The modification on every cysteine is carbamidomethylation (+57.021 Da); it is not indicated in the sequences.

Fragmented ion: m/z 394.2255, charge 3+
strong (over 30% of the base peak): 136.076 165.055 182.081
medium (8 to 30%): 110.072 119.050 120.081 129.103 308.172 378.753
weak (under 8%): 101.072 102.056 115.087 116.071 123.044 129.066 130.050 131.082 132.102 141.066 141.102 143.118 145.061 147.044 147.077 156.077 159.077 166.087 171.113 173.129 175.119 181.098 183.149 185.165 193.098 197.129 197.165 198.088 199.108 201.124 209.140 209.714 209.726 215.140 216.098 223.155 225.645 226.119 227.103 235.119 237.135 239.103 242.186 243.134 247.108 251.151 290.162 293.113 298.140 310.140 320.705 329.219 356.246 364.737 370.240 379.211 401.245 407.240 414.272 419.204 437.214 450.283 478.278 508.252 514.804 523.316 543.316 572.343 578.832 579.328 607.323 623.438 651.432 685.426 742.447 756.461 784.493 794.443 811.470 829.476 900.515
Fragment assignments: 182.081 = y1 | 239.103 = y2 | 242.186 = b2 | 572.343 = b5 | 685.426 = b6 | 784.493 = b7 | 198.088 = internal-ASG-H2O | 216.098 = internal-ASG | 136.076 = imm(Y)
Best match: KLKDSLVASGY
Reliability: 0.98
Could also be: none close
Monoisotopic mass: 1179.6499 Da
Mass error: +4.0 ppm
Explained intensity: 36%
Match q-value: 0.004
Protein: Profilin (BOX15_Mlig021957g1, A0A267E4Y7)
Protein positions: 129-139
Organism: Macrostomum lignano
Neutral mass: 1179.655 Da

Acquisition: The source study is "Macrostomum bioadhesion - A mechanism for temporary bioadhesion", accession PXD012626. Taxon: Macrostomum lignano. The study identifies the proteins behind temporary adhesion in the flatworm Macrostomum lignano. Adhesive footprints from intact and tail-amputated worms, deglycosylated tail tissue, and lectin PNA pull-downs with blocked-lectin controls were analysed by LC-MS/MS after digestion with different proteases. Sample conditions: strain: DV1; material: tail tissue; extract: deglycosylated. The sample was digested using Lys-N. Setup: Q Exactive, HCD.